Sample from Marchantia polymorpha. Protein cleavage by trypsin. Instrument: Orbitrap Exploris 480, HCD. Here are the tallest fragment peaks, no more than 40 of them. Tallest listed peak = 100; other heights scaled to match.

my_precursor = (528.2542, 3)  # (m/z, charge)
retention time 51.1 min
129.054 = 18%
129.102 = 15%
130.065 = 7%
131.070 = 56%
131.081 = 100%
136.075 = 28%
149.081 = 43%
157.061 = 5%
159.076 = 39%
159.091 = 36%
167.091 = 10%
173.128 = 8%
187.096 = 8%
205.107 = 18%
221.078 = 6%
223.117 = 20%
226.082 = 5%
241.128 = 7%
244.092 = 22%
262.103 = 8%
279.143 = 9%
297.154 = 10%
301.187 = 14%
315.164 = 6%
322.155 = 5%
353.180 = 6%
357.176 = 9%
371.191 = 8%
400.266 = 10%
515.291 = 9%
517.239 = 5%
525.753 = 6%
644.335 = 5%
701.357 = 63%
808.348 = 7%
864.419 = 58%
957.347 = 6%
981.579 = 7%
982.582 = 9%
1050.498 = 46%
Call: SASSSIWYGEDRPK - secure, 99%
Formula: C69H103N19O24
Ions assigned: 129.102 [y1-H2O], 131.081 [a2], 136.075 [imm. Y], 159.076 [b2], 159.091 [imm. W], 244.092 [int SSS-H2O], 262.103 [int SSS], 400.266 [y3], 515.291 [y4], 517.239 [y8-NH3 2+], 525.753 [y8 2+], 644.335 [y5], 701.357 [y6], 864.419 [y7], 1050.498 [y8]